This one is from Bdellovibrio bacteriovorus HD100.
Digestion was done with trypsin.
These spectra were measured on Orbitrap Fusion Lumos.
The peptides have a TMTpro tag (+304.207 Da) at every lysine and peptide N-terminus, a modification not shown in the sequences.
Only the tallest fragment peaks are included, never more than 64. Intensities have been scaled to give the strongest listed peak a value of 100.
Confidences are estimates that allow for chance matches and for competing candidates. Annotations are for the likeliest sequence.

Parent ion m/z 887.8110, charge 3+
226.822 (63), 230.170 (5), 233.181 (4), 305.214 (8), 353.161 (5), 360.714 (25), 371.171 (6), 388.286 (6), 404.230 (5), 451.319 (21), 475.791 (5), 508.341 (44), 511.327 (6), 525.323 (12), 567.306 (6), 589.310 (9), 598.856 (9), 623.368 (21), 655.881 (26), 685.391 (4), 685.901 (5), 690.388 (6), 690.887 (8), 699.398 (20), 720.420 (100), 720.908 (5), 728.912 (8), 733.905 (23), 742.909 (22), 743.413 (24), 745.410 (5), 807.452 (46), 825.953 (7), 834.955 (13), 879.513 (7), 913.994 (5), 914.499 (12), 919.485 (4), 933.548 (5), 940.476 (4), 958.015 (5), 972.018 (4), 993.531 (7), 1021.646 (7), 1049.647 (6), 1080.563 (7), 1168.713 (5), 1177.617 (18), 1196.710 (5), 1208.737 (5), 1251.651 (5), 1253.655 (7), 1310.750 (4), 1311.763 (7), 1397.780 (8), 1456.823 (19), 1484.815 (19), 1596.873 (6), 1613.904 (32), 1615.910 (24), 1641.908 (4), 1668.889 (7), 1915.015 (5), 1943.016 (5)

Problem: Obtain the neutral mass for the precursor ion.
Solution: Result 2660.411 Da; calc: (m/z − 1.00728) × 3.

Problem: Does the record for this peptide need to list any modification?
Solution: Nope.

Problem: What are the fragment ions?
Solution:
451.319	y1 +K
508.341	y2 +G
623.368	y3 +D
720.420	y4 +P
360.714	y4^2+
807.452	y5 +S
404.230	y5^2+
993.531	y6 +W
1080.563	y7 +S
1177.617	y8 +P
589.310	y8^2+
475.791	b6^2+
1049.647	b7 +V
525.323	b7^2+
1196.710	b8 +F
598.856	b8^2+
1310.750	b9 +N
655.881	b9^2+
1397.780	b10 +S
699.398	b10^2+
1484.815	b11 +S
742.909	b11^2+
1668.889	b13 +PS
834.955	b13^2+
933.548	b6-NH3
690.388	b10-H2O^2+
690.887	b10-NH3^2+
733.905	b11-H2O^2+
825.953	b13-H2O^2+
919.485	b14-NH3^2+
1021.646	a7
1168.713	a8
1456.823	a11
353.161	int(PSW-H2O)
371.171	int(PSW)
305.214	cleaved tag
743.413	b11^2+ isotope
1311.763	b9 isotope

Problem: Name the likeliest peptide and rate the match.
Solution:
* RITFAGVFNSSPSWSPDGK - almost certain, 99%

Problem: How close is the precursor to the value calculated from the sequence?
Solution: Theoretical m/z 887.8142; mass error -3.6 ppm.

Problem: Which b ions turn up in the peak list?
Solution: b6, b7, b8, b9, b10, b11 and b13.

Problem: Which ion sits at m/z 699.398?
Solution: m/z 699.398 = b10^2+; the first 10 residues (RITFAGVFNS), charge 2+.